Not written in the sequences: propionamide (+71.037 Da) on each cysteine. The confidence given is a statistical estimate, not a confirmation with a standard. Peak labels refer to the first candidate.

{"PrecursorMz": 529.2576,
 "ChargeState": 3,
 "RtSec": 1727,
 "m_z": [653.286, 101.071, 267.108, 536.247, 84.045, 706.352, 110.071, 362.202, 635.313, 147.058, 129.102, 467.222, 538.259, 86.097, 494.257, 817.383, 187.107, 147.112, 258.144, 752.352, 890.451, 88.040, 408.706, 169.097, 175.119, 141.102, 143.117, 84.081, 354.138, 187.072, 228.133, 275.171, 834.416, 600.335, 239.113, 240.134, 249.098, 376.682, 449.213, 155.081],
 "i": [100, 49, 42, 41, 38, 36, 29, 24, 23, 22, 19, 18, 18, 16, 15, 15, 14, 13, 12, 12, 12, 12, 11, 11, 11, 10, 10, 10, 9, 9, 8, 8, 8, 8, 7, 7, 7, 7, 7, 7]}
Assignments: 147.112 is y1, 275.171 is y2, 362.202 is y3, 536.247 is y4, 635.313 is y5, 706.352 is y6, 834.416 is y7, 267.108 is b2, 354.138 is b3, 467.222 is b4, 538.259 is b5, 653.286 is b6, 752.352 is b7, 376.682 is b7(2+), 129.102 is y1-18, 258.144 is y2-17, 817.383 is y7-17, 408.706 is y7-18(2+), 249.098 is b2-18, 449.213 is b4-18, 239.113 is a2, 187.072 is int(AD), 228.133 is int(VQ), 84.045 is imm. E-18, 84.081 is imm. K-17, 86.097 is imm. L/I, 88.040 is imm. D, 101.071 is imm. Q, 110.071 is imm. H
Top hit: HESLADVQAVCSQK - 99%
Modifications: only the fixed ones
Formula: C65H108N20O24S
Calculated monoisotopic mass: 1584.7566 Da
Precursor error: -3.5 ppm
Explained intensity: 83%
Backbone bonds with an ion: 12 of 13
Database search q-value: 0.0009
Specificity: one end was not made by the enzyme
Order not fixed by the main ion series: H1-E2

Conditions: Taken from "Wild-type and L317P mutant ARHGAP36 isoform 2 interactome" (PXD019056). Taxonomy: Mus musculus. Sample details: strain: NIH-3T3; material: fibroblast cells; treatment: retroviral transduction of ARHGAP36-LAP; time: 24 hours after transduction; medium: DMEM with 10% calf serum; extract: LAP tandem affinity purification (anti-GFP and S-protein beads), on-bead digest. Peptides were produced with trypsin as the protease.